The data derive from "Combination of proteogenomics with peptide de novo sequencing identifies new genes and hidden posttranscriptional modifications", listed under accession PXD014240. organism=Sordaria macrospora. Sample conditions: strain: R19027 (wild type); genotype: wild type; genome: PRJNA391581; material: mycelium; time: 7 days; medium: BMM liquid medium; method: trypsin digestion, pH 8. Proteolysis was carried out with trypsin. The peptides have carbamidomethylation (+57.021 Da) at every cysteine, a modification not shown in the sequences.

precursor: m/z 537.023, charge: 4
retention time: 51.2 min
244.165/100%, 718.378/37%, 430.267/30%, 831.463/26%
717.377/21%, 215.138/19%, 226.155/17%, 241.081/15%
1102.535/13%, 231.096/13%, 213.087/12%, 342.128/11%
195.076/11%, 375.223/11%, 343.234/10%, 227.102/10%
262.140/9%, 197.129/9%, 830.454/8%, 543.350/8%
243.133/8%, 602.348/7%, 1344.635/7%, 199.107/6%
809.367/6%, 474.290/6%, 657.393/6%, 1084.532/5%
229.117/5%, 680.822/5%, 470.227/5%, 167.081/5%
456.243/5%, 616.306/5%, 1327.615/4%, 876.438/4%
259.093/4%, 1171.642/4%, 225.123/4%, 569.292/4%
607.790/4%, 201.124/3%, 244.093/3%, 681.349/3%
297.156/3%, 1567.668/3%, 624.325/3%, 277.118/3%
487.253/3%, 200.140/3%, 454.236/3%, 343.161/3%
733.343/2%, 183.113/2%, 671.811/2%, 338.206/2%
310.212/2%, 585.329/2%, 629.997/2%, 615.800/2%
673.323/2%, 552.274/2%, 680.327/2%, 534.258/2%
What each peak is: y(2) +PK at 244.165, y(3) +V at 343.234, y(4) +S at 430.267, y(5) +L at 543.350, y(6) +N at 657.393, b(2) +EE at 259.093, b(11)^2 at 680.822, y(2)-18 at 226.155, b(2)-18 at 241.081, b(7)-18 at 809.367, b(10)-17^2 at 607.790, b(11)-18^2 at 671.811, a(2) at 231.096, PED internal at 342.128, PEDK internal at 470.227, KEFE internal at 534.258, PEDKV internal at 569.292
Peptide call: EEPEDKVKEFEQNLSVPK
Assignment confidence: 0.99
Modifications: none; Monoisotopic mass: 2144.0637 Da; Intensity explained: 44%; Protein's organism: Sordaria macrospora
Probably mixed in: ELIDQVLDK (2+, m/z 536.80): b(2) at 243.133, y(2) at 262.140, y(3) at 375.223, y(4) at 474.290, y(5) at 602.348, y(6) at 717.377